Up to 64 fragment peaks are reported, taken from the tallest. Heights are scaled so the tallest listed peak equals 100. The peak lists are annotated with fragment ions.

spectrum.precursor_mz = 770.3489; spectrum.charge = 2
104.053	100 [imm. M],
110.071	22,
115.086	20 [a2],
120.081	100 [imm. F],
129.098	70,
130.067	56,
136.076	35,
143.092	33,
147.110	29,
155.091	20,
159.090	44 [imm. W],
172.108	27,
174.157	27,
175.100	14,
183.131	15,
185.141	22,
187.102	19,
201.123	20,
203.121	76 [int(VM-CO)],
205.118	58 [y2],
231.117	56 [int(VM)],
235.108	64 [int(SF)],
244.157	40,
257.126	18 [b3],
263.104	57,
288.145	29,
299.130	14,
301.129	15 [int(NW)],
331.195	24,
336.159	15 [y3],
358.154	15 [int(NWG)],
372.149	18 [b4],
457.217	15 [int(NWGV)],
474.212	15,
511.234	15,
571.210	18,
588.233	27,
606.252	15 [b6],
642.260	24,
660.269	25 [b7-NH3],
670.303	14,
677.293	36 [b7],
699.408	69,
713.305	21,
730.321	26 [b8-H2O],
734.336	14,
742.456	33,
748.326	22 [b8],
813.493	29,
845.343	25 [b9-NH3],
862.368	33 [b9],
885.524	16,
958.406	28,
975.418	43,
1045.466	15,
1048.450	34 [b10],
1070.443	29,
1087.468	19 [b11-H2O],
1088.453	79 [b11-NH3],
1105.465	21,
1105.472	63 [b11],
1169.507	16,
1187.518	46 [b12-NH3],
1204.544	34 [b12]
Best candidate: AANDSFAANWGVMVS (firm, 99%)
Modifications: none
Monoisotopic mass: 1538.6824 Da
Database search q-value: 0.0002
Specificity: one end was not made by the enzyme

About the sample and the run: The peptides come from proteins digested with trypsin.